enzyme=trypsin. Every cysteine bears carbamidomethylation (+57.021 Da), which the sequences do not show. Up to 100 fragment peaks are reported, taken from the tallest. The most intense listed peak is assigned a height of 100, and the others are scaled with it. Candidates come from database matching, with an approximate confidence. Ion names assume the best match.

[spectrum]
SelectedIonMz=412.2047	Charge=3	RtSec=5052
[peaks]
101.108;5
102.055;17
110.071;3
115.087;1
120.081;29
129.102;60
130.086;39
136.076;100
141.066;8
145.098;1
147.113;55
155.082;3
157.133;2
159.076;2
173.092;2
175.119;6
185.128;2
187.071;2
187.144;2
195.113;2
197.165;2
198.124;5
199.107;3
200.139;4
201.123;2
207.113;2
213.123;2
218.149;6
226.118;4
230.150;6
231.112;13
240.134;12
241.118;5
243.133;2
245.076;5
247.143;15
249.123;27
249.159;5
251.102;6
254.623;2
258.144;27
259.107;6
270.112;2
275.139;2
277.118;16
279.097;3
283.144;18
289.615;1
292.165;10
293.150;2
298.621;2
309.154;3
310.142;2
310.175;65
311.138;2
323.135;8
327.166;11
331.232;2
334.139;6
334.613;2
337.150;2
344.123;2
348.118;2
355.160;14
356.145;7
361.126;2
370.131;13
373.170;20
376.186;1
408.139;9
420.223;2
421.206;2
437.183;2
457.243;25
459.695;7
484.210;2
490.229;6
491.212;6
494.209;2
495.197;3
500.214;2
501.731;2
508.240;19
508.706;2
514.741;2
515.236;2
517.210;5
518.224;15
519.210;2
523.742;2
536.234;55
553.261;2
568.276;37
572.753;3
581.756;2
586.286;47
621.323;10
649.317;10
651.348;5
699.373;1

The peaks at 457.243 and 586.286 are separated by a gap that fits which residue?
The separation is 129.043, consistent with glutamate (E) at residue mass 129.043.

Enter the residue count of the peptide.
The peptide has 9 residues.

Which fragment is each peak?
a1 = 101.11, immonium E = 102.06, immonium F = 120.08, y1-H2O = 129.10, y1-NH3 = 130.09, immonium Y = 136.08, y1 = 147.11, a2 = 230.15, b2-H2O = 240.13, b2-NH3 = 241.12, internal-LE = 243.13, internal-ED = 245.08, internal-EF-CO = 249.12, internal-DY-CO = 251.10, b2 = 258.14, internal-EF-H2O = 259.11, internal-EF = 277.12, internal-DY = 279.10, internal-FY-CO = 283.14, y2-H2O = 292.17, y2-NH3 = 293.15, y2 = 310.18, internal-FY = 311.14, b3-H2O = 355.16, b3-NH3 = 356.15, b3 = 373.17, internal-EDY = 408.14, y3 = 457.24, a4 = 508.24, b4-H2O = 518.22, b4-NH3 = 519.21, b4 = 536.23, internal-YLEF = 553.26, y4-H2O = 568.28, y4 = 586.29, a5 = 621.32, b5 = 649.32, y5 = 699.37

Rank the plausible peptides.
KEDYLEFYK
Posterior probability: 99%
Competing matches: none found

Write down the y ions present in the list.
y1, y2, y3, y4 and y5.

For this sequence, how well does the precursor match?
The deviation from the calculated m/z of 412.2045 is +0.4 ppm.

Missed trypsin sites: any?
1, on the C-terminal side of K1.

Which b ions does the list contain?
b2, b3, b4 and b5.